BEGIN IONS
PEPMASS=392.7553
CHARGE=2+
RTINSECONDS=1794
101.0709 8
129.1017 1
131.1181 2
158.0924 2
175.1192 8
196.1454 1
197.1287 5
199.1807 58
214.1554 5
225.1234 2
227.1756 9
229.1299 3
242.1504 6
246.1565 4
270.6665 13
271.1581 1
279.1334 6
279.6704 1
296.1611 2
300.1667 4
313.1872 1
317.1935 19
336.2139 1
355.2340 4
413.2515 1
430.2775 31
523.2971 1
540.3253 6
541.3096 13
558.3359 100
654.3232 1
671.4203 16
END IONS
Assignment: LIQIAAR, 99%
Chemical formula: C35H65N11O9
Mass error: -0.8 ppm
Cleavages seen: 6 of 6
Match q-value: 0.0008
From protein: Heterogeneous nuclear ribonucleoprotein U-like protein 1 (HNRNPUL1, Q9BUJ2)
Neutral mass: 783.496 Da
Interpreted peaks: 101.0709 [imm. Q], 158.0924 [y1-NH3], 175.1192 [y1], 199.1807 [a2], 214.1554 [internal IQ-CO], 227.1756 [b2], 229.1299 [y2-NH3], 242.1504 [internal IQ], 246.1565 [y2], 271.1581 [y5-NH3++], 279.6704 [y5++], 300.1667 [y3-NH3], 313.1872 [internal QIA], 317.1935 [y3], 336.2139 [y6++], 355.2340 [b3], 413.2515 [y4-NH3], 430.2775 [y4], 541.3096 [y5-NH3], 558.3359 [y5], 671.4203 [y6]

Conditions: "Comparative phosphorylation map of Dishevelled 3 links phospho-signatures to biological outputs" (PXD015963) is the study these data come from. The sample derives from Homo sapiens. The study maps phosphorylation of human DVL3 induced by eight kinases (CK1ε, NEK2, PLK1, CK2α, RIPK4, PKCδ, TTBK2, Aurora A) to link phospho-signatures to function. FLAG-DVL3 was overexpressed in HEK293T cells alone (two controls per experiment) or with one kinase in three independent experiments. Immunoprecipitated DVL3 was analysed both unenriched (site occupancy) and after TiO2 phosphopeptide enrichment. Sample details: strain: HEK293T; material: cells, anti-FLAG immunoprecipitate (DVL3 gel band); genotype: FLAG-DVL3 overexpression; treatment: PKCδ co-expression; extract: unenriched digest. Digestion was done with trypsin. Acquired on LTQ Orbitrap Elite with HCD.